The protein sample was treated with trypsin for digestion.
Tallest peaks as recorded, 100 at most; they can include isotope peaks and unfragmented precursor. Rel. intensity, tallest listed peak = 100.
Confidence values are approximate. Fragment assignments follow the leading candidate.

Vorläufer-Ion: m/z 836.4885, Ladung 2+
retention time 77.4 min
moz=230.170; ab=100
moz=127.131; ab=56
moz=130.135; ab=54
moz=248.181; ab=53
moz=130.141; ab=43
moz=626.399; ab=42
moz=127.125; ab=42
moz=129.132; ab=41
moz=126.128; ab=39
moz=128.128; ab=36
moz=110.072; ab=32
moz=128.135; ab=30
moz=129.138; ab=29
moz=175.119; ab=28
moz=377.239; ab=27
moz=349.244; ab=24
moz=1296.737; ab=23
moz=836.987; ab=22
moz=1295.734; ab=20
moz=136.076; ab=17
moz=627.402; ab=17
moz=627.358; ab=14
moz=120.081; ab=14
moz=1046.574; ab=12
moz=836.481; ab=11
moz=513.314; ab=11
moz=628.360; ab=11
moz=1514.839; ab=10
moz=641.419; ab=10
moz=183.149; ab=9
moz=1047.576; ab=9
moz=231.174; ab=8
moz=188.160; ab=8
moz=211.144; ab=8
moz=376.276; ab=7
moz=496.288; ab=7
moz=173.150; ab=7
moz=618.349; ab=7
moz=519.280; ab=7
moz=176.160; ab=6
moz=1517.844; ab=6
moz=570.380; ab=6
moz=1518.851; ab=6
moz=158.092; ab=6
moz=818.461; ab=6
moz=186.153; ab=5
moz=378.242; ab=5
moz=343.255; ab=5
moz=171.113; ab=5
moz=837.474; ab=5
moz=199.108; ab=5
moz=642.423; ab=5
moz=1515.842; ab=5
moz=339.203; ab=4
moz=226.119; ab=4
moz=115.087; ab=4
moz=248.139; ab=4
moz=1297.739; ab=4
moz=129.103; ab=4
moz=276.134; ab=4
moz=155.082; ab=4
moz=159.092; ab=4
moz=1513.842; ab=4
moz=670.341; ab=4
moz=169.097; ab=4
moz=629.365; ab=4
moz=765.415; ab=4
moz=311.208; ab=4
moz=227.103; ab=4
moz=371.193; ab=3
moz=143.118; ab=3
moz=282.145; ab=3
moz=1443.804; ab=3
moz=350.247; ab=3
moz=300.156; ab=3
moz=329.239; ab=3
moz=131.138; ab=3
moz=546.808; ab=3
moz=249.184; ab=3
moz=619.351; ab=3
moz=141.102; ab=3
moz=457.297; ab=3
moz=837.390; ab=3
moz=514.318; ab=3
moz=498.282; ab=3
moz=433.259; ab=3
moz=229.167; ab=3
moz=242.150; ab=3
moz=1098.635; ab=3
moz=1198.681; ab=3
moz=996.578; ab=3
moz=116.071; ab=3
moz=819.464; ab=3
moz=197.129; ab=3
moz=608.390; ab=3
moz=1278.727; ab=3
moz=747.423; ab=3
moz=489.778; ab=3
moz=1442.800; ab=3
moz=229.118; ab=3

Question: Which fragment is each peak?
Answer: Imm-F at 120.081; reporter at 126.128; reporter at 127.125; reporter at 127.131; reporter at 128.128; reporter at 128.135; reporter at 129.132; reporter at 129.138; reporter at 130.135; reporter at 130.141; reporter at 131.138; y1-NH3 at 158.092; y1 at 175.119; internal PAG at 226.119; tag ion at 230.170; tag ion M+1 at 231.174; internal AGL at 242.150; internal PTT-H2O at 282.145; internal PTT at 300.156; internal IPAG at 339.203; a1 at 349.244; a1 M+1 at 350.247; internal PTTA at 371.193; b1 at 377.239; b1 M+1 at 378.242; y5-NH3 at 496.288; y5 at 513.314; y5 M+1 at 514.318; y6 at 626.399; y6 M+1 at 627.402; b5 at 747.423; b6 at 818.461; b6 M+1 at 819.464; prec^2 at 836.481; prec^2 M+1 at 836.987; y10 at 996.578; b8 at 1046.574; b8 M+1 at 1047.576; y12 at 1198.681; y13 at 1295.734; y13 M+1 at 1296.737; y13 M+2 at 1297.739

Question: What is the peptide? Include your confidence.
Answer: [TMT6plex]-FPTTAAIDIPAGLR
Match confidence: high, 99%
Likely co-fragmented peptide: [TMT6plex]-GLGIAHSEPLYVIAIDPIQNR, charge 3, m/z 835.81; its peaks: b3 at 457.297; b4 at 570.380; y5 at 627.358; b5 at 641.419